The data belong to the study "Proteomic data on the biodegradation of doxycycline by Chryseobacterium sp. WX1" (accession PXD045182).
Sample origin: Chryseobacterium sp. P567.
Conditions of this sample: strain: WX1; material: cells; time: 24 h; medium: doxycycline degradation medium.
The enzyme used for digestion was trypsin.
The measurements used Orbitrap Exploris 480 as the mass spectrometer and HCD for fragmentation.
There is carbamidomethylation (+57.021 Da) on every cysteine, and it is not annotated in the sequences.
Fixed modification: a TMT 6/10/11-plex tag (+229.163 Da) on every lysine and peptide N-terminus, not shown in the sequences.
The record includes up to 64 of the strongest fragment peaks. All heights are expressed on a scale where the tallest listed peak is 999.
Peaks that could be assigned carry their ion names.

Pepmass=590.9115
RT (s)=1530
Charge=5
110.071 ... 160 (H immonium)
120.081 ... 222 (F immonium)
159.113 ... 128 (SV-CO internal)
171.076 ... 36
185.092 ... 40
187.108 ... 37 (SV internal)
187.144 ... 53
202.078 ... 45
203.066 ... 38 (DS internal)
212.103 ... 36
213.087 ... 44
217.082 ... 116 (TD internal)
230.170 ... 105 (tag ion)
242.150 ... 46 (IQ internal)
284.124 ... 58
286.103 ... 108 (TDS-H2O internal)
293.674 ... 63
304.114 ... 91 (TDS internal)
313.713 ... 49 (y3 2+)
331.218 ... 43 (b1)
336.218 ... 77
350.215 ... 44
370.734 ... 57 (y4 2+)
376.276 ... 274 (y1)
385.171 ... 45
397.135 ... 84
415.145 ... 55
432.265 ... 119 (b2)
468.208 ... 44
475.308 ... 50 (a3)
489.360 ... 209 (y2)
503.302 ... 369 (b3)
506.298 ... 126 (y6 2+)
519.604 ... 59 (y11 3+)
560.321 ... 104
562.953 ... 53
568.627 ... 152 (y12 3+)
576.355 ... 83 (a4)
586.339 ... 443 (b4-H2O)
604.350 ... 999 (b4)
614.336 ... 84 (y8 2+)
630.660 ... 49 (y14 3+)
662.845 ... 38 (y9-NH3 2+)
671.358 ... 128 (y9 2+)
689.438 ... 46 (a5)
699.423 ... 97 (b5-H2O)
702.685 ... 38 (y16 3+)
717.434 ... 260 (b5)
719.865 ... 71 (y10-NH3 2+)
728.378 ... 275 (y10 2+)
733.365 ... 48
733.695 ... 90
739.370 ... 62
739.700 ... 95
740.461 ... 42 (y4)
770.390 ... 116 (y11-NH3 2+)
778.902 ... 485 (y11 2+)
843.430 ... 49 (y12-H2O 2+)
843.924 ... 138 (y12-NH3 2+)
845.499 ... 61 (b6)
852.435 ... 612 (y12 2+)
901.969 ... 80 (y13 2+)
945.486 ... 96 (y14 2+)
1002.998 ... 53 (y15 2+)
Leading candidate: TTATIQTDSVFTNNTDRDNHLK
Est. probability: 99%
Alternatives: none found
Mods: only the fixed ones; Theoretical neutral mass: 2949.5198 Da; Precursor error: +0.5 ppm; Explained intensity: 85%